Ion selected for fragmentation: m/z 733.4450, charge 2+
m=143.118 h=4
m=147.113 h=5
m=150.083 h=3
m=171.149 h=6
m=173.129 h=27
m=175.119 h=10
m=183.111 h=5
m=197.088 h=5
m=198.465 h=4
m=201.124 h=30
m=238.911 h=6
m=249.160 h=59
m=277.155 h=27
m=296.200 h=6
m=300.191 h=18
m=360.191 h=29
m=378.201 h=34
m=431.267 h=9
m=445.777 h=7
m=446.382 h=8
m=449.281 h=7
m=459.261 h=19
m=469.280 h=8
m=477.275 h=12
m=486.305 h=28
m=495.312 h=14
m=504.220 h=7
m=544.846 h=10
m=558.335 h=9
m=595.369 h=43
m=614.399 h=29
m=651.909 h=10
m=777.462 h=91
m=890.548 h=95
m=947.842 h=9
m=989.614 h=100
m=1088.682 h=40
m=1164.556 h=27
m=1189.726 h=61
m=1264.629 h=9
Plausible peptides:
1. YITVVLYKPLTR, 99%
Formula: C71H116N16O17
Monoisotopic mass: 1464.8704 Da
Precursor error: +3.4 ppm
Intensity explained: 87%
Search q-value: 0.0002
Precursor neutral mass: 1464.875 Da
Assignments:
m=143.118 h=4 "n/a"
m=147.113 h=5 "n/a"
m=150.083 h=3 "n/a"
m=171.149 h=6 "n/a"
m=173.129 h=27 "internal TV-CO"
m=175.119 h=10 "y1"
m=183.111 h=5 "n/a"
m=197.088 h=5 "n/a"
m=198.465 h=4 "n/a"
m=201.124 h=30 "internal TV"
m=238.911 h=6 "n/a"
m=249.160 h=59 "a2"
m=277.155 h=27 "b2"
m=296.200 h=6 "n/a"
m=300.191 h=18 "internal TVV"
m=360.191 h=29 "b3-H2O"
m=378.201 h=34 "b3"
m=431.267 h=9 "n/a"
m=445.777 h=7 "y7++"
m=446.382 h=8 "n/a"
m=449.281 h=7 "n/a"
m=459.261 h=19 "b4-H2O"
m=469.280 h=8 "y4-NH3"
m=477.275 h=12 "b4"
m=486.305 h=28 "y4"
m=495.312 h=14 "y8++"
m=504.220 h=7 "n/a"
m=544.846 h=10 "y9++"
m=558.335 h=9 "b5-H2O"
m=595.369 h=43 "y10++"
m=614.399 h=29 "y5"
m=651.909 h=10 "y11++"
m=777.462 h=91 "y6"
m=890.548 h=95 "y7"
m=947.842 h=9 "n/a"
m=989.614 h=100 "y8"
m=1088.682 h=40 "y9"
m=1164.556 h=27 "n/a"
m=1189.726 h=61 "y10"
m=1264.629 h=9 "n/a"

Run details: In terms of species, the sample is from Arabidopsis thaliana. The peptides come from proteins digested with trypsin.